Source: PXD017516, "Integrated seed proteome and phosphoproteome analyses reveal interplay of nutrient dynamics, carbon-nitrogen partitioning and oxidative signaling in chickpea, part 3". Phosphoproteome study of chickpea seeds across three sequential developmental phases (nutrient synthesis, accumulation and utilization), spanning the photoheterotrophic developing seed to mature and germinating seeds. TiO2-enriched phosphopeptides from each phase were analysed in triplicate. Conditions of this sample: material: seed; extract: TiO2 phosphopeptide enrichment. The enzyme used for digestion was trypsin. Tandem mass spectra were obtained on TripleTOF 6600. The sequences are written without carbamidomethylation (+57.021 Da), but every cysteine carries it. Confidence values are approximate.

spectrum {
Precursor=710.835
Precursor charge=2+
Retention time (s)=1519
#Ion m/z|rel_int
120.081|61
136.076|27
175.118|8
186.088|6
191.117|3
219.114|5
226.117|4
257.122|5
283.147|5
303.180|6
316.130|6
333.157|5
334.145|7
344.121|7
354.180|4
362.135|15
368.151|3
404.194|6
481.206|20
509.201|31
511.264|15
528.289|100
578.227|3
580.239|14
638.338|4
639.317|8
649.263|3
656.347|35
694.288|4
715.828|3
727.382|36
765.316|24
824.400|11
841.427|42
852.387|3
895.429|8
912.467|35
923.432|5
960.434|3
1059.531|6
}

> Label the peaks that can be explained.
120.081 immonium F; 136.076 immonium Y; 175.118 y1; 186.088 internal AN; 191.117 internal FA-CO; 219.114 internal FA; 226.117 internal QP; 257.122 internal QQ; 303.180 y2; 333.157 internal FAN; 334.145 a3; 344.121 b3-H2O; 362.135 b3; 404.194 internal FANA; 481.206 a4; 509.201 b4; 511.264 y4-NH3; 528.289 y4; 580.239 b5; 639.317 y5-NH3; 656.347 y5; 694.288 b6; 727.382 y6; 765.316 b7; 824.400 y7-NH3; 841.427 y7; 895.429 y8-NH3; 912.467 y8; 1059.531 y9

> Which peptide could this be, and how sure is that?
(-17.03)-QSYFANAQPQQR (99%)

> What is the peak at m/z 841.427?
m/z 841.427 is assigned as y7, that is, the last 7 residues (NAQPQQR), charge 1+.

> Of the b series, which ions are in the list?
b3, b4, b5, b6 and b7.